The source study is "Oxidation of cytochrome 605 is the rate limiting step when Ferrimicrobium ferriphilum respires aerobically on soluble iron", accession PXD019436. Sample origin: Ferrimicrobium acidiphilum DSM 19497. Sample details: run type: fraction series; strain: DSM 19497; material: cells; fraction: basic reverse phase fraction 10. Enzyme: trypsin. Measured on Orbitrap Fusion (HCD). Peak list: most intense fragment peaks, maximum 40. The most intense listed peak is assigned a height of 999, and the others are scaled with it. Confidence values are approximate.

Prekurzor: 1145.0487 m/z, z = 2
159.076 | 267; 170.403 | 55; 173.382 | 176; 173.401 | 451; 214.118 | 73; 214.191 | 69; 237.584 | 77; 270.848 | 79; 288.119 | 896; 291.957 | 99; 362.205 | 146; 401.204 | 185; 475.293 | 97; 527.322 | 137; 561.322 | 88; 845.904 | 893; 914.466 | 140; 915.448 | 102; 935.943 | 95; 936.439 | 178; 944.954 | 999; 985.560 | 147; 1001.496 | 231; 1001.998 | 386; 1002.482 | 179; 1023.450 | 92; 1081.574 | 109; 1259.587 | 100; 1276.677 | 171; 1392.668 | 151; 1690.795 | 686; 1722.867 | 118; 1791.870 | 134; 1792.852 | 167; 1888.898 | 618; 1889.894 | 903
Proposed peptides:
* SAELPTPSDDSFKEFYLGSAK [probable]
Cleavages seen: 7 of 20
Species: Ferrimicrobium acidiphilum
Precursor neutral mass: 2288.083 Da
Residues the ladder does not order: S1-A2, P5-T6, P7-K13, E14-Y16, G18-K21
What each peak is: {"159.076": "b2", "288.119": "b3", "362.205": "y4", "401.204": "b4", "475.293": "y5", "845.904": "y15^2", "914.466": "y8", "935.943": "y17-H2O^2", "936.439": "y17-NH3^2", "944.954": "y17^2", "1001.496": "y18^2", "1001.998": "y18^2+i", "1690.795": "y15", "1888.898": "y17", "1889.894": "y17+i"}